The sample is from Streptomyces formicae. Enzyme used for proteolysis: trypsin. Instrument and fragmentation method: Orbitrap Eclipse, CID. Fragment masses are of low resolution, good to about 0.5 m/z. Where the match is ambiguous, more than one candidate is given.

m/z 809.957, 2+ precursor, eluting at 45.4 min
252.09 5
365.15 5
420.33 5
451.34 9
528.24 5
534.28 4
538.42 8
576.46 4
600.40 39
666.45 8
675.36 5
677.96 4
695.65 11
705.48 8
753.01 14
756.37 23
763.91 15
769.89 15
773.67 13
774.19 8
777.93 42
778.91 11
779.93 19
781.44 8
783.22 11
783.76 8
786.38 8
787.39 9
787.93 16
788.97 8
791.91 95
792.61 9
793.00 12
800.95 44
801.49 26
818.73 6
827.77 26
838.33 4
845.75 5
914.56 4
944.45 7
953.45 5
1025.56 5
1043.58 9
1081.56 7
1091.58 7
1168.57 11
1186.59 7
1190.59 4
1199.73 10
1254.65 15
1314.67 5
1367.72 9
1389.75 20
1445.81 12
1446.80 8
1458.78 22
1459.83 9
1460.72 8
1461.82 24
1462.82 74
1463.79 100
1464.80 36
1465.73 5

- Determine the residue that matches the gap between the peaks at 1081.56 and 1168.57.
  The separation is 87.01, consistent with serine (S) at residue mass 87.03.

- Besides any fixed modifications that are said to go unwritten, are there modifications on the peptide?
  Affirmative: a TMTpro tag on the N-terminus and a TMTpro tag on K8.

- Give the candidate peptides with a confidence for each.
  [TMTpro]-DREQTFSK[TMTpro]
Confidence in the match: secure, 99%

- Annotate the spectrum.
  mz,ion
451.34,y1
538.42,y2
786.38,y4
914.56,y5
1043.58,y6
1199.73,y7
600.40,y7++
420.33,b1
576.46,b2
705.48,b3
1081.56,b6
1168.57,b7
1025.56,y6-H2O
800.95,parent-H2O++